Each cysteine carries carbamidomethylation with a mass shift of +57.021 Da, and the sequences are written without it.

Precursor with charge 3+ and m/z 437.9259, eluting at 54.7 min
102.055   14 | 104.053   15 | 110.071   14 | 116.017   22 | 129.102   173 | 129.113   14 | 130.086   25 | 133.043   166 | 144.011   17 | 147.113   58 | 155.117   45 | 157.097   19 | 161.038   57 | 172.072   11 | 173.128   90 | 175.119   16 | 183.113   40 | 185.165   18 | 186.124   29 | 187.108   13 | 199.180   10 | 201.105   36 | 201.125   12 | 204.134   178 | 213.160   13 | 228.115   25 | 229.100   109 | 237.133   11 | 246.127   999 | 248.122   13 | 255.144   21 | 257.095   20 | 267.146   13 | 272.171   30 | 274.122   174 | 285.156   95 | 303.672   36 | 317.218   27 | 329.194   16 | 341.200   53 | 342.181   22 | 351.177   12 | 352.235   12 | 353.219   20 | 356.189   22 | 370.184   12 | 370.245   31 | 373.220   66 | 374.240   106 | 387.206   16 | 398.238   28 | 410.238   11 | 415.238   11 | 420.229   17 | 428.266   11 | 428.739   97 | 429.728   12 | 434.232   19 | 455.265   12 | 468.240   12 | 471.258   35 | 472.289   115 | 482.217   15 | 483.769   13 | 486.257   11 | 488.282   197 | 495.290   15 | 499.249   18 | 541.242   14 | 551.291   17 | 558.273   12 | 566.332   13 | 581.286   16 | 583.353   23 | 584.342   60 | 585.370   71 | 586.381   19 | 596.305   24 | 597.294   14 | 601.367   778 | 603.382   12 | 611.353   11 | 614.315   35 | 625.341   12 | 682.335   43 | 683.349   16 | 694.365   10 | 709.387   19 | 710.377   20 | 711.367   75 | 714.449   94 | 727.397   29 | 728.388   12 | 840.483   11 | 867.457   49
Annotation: 102.055: E immonium | 129.113: R immonium | 175.119: y1 | 255.144: y2-NH3 | 272.171: y2 | 352.235: b3-H2O | 353.219: b3-NH3 | 356.189: y3-NH3 | 370.245: b3 | 373.220: y3 | 455.265: y4-NH3 | 472.289: y4 | 583.353: y10-H2O^2 | 585.370: y5 | 596.305: b5-H2O | 597.294: b5-NH3 | 614.315: b5 | 709.387: b6-H2O | 710.377: b6-NH3 | 727.397: b6 | 840.483: b7
Leading candidate: QLKDEILVTPR
Estimated confidence: 90%
Bonds covered: 7 of 10; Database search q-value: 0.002; Order taken from the database: Q1-K3, D4-E5
Likely interfering peptide: CILNGLGK, 2+, precursor 437.74. Ions: 147.113: y1 | 204.134: y2 | 274.122: b2 | 317.218: y3 | 374.240: y4 | 387.206: b3 | 488.282: y5 | 558.273: b5 | 601.367: y6 | 714.449: y7

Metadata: The protein sample was treated with trypsin for digestion. Instrument = Orbitrap Exploris 480; fragmentation = HCD.